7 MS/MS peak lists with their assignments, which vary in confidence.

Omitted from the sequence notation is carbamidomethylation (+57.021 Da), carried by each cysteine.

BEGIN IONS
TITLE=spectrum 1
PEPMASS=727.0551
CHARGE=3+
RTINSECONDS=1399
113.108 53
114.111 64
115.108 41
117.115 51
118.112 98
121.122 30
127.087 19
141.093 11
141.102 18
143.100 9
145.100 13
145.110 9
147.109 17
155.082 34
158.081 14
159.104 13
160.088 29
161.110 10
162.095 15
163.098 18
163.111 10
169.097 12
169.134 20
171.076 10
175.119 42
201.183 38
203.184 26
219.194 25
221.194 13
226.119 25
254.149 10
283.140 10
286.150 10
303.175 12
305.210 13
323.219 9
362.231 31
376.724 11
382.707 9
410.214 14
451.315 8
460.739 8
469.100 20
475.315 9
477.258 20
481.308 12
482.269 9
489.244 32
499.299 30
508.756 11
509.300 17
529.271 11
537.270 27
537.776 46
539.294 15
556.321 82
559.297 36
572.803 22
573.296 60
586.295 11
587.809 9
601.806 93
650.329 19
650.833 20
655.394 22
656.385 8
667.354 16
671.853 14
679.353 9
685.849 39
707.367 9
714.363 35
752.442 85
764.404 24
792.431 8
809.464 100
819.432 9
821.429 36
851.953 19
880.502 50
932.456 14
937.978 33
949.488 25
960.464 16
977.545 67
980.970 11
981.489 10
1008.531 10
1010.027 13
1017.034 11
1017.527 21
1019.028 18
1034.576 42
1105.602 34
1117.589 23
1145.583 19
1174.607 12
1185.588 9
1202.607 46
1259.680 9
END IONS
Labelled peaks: {"y8(2+)": 489.244, "y10 +PQ": 1202.607, "y10(2+)": 601.806, "y11(2+) +P": 650.329, "y12(2+) +A": 685.849, "y13(2+) +G": 714.363, "b8": 752.442, "b8(2+)": 376.724, "b9 +G": 809.464, "b10 +A": 880.502, "b11 +P": 977.545, "b20(2+)": 1017.034, "y8-17": 960.464, "y10-17": 1185.588, "b9-17": 792.431, "b17-18(2+)": 819.432, "internal PAG": 226.119, "y11(2+) M+1": 650.833, "b20(2+) M+1": 1017.527}
Rank 1: (+42.01)-VKATAAPAGAPPQPQDLEFTK
Conf.: good, 90%
Other possibilities: -
Species: Homo sapiens | Neutral mass: 2178.143 Da | Order taken from the database: V1-A8, P12-Q13, P14-T20

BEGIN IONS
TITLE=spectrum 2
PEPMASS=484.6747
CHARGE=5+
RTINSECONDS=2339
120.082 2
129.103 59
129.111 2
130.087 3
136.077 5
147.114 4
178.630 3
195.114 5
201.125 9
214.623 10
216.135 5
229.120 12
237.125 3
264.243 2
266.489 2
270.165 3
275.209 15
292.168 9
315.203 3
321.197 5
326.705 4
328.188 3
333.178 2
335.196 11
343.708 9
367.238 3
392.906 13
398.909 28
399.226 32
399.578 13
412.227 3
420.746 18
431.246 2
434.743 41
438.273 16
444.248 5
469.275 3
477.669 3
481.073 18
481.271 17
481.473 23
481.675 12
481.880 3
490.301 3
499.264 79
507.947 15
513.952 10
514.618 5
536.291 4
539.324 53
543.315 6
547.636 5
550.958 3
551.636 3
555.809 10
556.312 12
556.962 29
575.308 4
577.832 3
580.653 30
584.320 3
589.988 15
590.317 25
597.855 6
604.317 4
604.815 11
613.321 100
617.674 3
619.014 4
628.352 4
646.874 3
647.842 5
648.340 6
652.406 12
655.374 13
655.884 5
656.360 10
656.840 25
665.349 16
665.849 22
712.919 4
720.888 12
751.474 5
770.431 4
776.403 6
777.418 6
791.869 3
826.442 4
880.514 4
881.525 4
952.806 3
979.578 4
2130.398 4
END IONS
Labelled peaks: {"y1 +K": 147.114, "y2 +K": 275.209, "y3 +Y": 438.273, "y4 +T": 539.324, "y4(2+)": 270.165, "y5 +L": 652.406, "y5(2+)": 326.705, "y6 +V": 751.474, "y7 +E": 880.514, "y8 +V": 979.578, "y8(2+)": 490.301, "y10(2+) +SK": 597.855, "y10(3+)": 398.909, "y11(2+) +D": 655.374, "y15(3+)": 584.320, "b3(2+) +RRD": 214.623, "b5(2+) +QI": 335.196, "b6(2+) +Q": 399.226, "b6(3+)": 266.489, "b7(2+) +A": 434.743, "b8(2+) +E": 499.264, "b8(3+)": 333.178, "b9(2+) +L": 555.809, "b10(2+) +D": 613.321, "b11(2+) +S": 656.840, "b12(2+) +K": 720.888, "b13(3+) +V": 513.952, "b14(3+) +E": 556.962, "b15(3+) +V": 589.988, "y1-18": 129.103, "y1-17": 130.087, "y6-18(2+)": 367.238, "b10-18(2+)": 604.317, "b10-17(2+)": 604.815, "a1": 129.111, "p-18(5+)": 481.073, "p-17(5+)": 481.271, "internal LD-28": 201.125, "internal SK": 216.135, "internal LD": 229.120, "internal YK": 292.168, "internal SKV": 315.203, "internal VEV": 328.188, "internal LDSK": 444.248, "immonium Y": 136.077, "p-17(5+) M+1": 481.473, "p-17(5+) M+2": 481.675, "p-17(5+) M+3": 481.880, "b9(2+) M+1": 556.312, "b15(3+) M+1": 590.317, "y7 M+1": 881.525}
Rank 1: RRDQIQAELDSKVEVLTYKK
Conf.: firm, 99%
Other possibilities: -
Species: Homo sapiens | Neutral mass: 2418.337 Da | Order taken from the database: R1-D3, Q4-I5

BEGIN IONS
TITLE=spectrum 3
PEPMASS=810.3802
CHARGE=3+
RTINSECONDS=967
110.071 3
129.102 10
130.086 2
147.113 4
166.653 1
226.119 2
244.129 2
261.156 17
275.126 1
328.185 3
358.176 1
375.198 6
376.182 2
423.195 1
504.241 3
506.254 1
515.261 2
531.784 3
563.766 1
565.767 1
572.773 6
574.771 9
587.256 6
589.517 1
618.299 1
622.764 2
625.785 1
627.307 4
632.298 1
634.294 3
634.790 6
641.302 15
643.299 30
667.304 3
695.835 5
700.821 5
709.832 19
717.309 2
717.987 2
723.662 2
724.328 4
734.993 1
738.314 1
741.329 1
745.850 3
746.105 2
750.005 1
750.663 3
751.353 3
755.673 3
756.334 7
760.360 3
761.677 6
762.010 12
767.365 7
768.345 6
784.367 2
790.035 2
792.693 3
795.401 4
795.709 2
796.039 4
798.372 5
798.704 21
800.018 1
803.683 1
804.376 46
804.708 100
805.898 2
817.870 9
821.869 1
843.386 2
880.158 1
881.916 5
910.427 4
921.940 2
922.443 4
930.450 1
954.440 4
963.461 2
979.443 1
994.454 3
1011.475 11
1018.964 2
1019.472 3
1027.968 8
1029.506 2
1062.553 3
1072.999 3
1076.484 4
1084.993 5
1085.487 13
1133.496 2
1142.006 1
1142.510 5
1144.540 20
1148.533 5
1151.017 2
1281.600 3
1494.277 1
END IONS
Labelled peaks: {"y1 +K": 147.113, "y2 +N": 261.156, "y3 +N": 375.198, "y4 +E": 504.241, "y5 +Y": 667.304, "y6 +K": 795.401, "y7 +D": 910.427, "y8 +T": 1011.475, "y9 +H": 1148.533, "y9(2+)": 574.771, "y10(2+) +H": 643.299, "y15(2+)": 921.940, "y18(3+) +RWD": 767.365, "b4": 587.256, "b7 +TNK": 930.450, "b8 +V": 1029.506, "b8(2+)": 515.261, "b9 +D": 1144.540, "b9(2+)": 572.773, "b10 +H": 1281.600, "b10(2+)": 641.302, "b11(2+) +H": 709.832, "b12(2+) +T": 760.360, "b13(2+) +D": 817.870, "b14(2+) +K": 881.916, "b16(2+) +YE": 1027.968, "b17(2+) +N": 1084.993, "b18(2+) +N": 1142.006, "y1-18": 129.102, "y1-17": 130.086, "y2-17": 244.129, "y3-17": 358.176, "y8-17": 994.454, "y9-18(2+)": 565.767, "y10-18(2+)": 634.294, "y10-17(2+)": 634.790, "b8-18(2+)": 506.254, "b9-18(2+)": 563.766, "b10-18(2+)": 632.298, "b12-18(2+)": 751.353, "b15-18(2+)": 954.440, "b16-18(2+)": 1018.964, "b17-17(2+)": 1076.484, "b18-17(2+)": 1133.496, "p-18(3+)": 804.376, "p-17(3+)": 804.708, "internal HH": 275.126, "immonium H": 110.071, "y15(2+) M+1": 922.443, "b16-18(2+) M+1": 1019.472}
Rank 1: ERWDTNKVDHHTDKYENNK
Conf.: firm, 98%
Other possibilities: -
Species: Homo sapiens | Neutral mass: 2428.119 Da | Order taken from the database: R2-D4, T5-K7

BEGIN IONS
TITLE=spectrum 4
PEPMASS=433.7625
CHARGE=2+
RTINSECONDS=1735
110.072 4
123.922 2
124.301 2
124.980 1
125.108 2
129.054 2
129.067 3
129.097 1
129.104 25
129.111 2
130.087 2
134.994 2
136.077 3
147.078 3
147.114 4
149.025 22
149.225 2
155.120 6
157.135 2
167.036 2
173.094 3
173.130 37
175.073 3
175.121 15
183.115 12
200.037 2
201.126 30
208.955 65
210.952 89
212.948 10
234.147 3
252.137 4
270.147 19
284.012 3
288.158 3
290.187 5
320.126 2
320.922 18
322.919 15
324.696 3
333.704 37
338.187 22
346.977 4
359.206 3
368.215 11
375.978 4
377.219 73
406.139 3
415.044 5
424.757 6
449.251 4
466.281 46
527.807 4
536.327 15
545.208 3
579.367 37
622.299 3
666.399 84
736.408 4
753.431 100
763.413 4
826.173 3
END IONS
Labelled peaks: {"y1 +R": 175.121, "y2 +Y": 338.187, "y3 +K": 466.281, "y4 +L": 579.367, "y4(2+)": 290.187, "y5 +S": 666.399, "y5(2+)": 333.704, "y6 +S": 753.431, "y6(2+)": 377.219, "b2 +LS": 201.126, "b3 +S": 288.158, "y3-17": 449.251, "y5-18(2+)": 324.696, "y6-17": 736.408, "y6-18(2+)": 368.215, "b2-18": 183.115, "b3-18": 270.147, "a2": 173.130, "p-18(2+)": 424.757, "internal SS-28": 147.078, "internal SS": 175.073, "immonium Y": 136.077}
Rank 1: LSSLKYR
Conf.: firm, 99%
Other possibilities: -
Species: Homo sapiens | Neutral mass: 865.510 Da | Order taken from the database: none

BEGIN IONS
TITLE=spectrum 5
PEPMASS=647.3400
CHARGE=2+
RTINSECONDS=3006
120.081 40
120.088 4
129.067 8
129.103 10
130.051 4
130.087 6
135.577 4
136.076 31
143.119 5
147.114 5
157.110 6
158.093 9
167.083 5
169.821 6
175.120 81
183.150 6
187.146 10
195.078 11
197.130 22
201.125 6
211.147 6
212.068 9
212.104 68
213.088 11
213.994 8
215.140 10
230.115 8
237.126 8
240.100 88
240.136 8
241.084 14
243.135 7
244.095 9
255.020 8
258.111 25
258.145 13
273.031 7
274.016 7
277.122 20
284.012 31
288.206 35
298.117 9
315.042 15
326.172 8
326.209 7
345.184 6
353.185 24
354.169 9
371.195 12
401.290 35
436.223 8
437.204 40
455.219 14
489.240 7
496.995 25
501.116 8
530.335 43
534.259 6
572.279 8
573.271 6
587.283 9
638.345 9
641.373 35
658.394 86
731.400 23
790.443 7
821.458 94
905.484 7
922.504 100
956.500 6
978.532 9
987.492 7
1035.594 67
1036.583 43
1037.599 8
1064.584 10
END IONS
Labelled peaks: {"y1 +R": 175.120, "y2 +L": 288.206, "y3 +L": 401.290, "y4 +E": 530.335, "y5 +Q": 658.394, "y6 +Y": 821.458, "y7 +T": 922.504, "y8 +L": 1035.594, "b2 +QE": 258.111, "b3 +L": 371.195, "y1-18": 157.110, "y1-17": 158.093, "y5-17": 641.373, "y7-17": 905.484, "b2-18": 240.100, "b2-17": 241.084, "b3-18": 353.185, "b3-17": 354.169, "b4-17": 455.219, "b8-18": 987.492, "a2": 230.115, "internal LT-28": 187.146, "internal LT-18": 197.130, "internal LT": 215.140, "internal EL": 243.135, "internal YQEL": 534.259, "immonium Y": 136.076}
Rank 1: QELTYQELLR with an M+1 precursor
Conf.: good, 90%
Other possibilities: -
Species: Homo sapiens | Neutral mass: 1292.665 Da (M+1 peak) | Order taken from the database: Q1-E2

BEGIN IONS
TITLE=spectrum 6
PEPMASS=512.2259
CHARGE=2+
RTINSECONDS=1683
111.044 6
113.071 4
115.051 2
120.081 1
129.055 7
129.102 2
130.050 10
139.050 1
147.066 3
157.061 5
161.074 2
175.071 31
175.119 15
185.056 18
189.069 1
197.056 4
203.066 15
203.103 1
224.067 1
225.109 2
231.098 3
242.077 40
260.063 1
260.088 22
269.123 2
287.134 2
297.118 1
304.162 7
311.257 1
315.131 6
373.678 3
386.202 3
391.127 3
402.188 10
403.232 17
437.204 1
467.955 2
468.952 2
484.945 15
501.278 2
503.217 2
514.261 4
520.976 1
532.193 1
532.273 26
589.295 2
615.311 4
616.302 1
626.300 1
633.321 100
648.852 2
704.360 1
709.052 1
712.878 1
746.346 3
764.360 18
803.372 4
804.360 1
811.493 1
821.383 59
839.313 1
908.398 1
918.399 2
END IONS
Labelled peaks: {"y1 +R": 175.119, "y2 +E": 304.162, "y3 +V": 403.232, "y4 +E": 532.273, "y5 +T": 633.321, "y6 +M": 764.360, "y7 +G": 821.383, "b2 +DS": 203.066, "b3 +G": 260.088, "b4 +M": 391.127, "y2-17": 287.134, "y3-17": 386.202, "y4-18": 514.261, "y5-18": 615.311, "y6-18": 746.346, "y6-18(2+)": 373.678, "y7-18": 803.372, "y7-17": 804.360, "y7-18(2+)": 402.188, "b2-18": 185.056, "b3-18": 242.077, "a2": 175.071, "p-18(2+)": 503.217, "internal GM-28": 161.074, "internal GM": 189.069, "internal TE-28": 203.103, "internal TE": 231.098}
Rank 1: DSGMTEVER
Conf.: firm, 99%
Other possibilities: -
Species: Homo sapiens | Neutral mass: 1022.437 Da | Order taken from the database: D1-S2

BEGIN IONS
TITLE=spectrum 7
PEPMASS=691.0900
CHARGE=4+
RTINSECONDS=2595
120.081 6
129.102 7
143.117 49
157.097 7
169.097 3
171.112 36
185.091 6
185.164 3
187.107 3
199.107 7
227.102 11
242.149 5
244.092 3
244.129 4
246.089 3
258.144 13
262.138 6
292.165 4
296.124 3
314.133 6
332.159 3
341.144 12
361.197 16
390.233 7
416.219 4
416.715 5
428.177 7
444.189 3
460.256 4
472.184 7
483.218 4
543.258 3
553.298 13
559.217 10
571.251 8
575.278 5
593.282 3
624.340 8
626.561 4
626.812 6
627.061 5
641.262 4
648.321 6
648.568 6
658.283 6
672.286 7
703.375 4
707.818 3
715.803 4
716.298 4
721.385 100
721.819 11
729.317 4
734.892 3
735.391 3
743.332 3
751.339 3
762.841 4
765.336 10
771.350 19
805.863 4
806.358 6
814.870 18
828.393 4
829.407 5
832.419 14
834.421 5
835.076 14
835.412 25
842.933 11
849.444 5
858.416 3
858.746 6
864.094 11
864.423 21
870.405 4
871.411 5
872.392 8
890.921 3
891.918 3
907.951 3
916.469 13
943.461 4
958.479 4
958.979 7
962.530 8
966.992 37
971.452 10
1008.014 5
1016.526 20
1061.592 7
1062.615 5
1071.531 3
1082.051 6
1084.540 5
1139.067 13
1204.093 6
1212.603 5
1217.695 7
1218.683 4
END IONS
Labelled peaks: {"y2 +DK": 262.138, "y3 +K": 390.233, "y4 +Y": 553.298, "y5 +A": 624.340, "y6 +P": 721.385, "y6(2+)": 361.197, "y7 +Q": 849.444, "y8 +I": 962.530, "y9 +V": 1061.592, "y11 +GV": 1217.695, "y13(2+) +NH": 734.892, "y15(2+) +SE": 842.933, "y16(2+) +F": 916.469, "y17(2+) +T": 966.992, "y18(2+) +V": 1016.526, "y19(2+) +M": 1082.051, "y20(2+) +N": 1139.067, "y22(3+) +PE": 835.076, "y22(4+)": 626.561, "y23(3+) +S": 864.094, "y23(4+)": 648.321, "b2 +AV": 171.112, "b3 +S": 258.144, "b7": 729.317, "b8 +V": 828.393, "y1-18": 129.102, "y2-18": 244.129, "y3-17(2+)": 187.107, "y6-18": 703.375, "y7-17": 832.419, "y7-18(2+)": 416.219, "y7-17(2+)": 416.715, "y15-17(2+)": 834.421, "y16-17(2+)": 907.951, "y17-17(2+)": 958.479, "y18-17(2+)": 1008.014, "b17-18(2+)": 890.921, "a2": 143.117, "internal GV": 157.097, "internal PA": 169.097, "internal SP": 185.091, "internal PE-28": 199.107, "internal PE": 227.102, "internal IQ": 242.149, "internal EN": 244.092, "internal NM": 246.089, "internal YK": 292.165, "internal SPE-18": 296.124, "internal SPE": 314.133, "internal PAY": 332.159, "internal PEN": 341.144, "internal SPEN": 428.177, "internal PAYK": 460.256, "internal PENM": 472.184, "internal PENMV": 571.251, "internal PAYKD": 575.278, "immonium F": 120.081, "y22(4+) M+1": 626.812, "y22(4+) M+2": 627.061, "y23(4+) M+1": 648.568, "y13(2+) M+1": 735.391, "y22(3+) M+1": 835.412, "y23(3+) M+1": 864.423, "y17-17(2+) M+1": 958.979}
Rank 1: AVSPENMVTFSENHGVVIQPAYKDK with an M+1 precursor
Conf.: fair, 80%
Other possibilities: AVSPEN(+0.98)MVTFSENHGVVIQPAYKDK, speculative, 10%
Species: Homo sapiens | Neutral mass: 2760.331 Da (M+1 peak)

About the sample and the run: This one is from Homo sapiens. The proteins had been digested by trypsin. The experiment used HCD for fragmentation.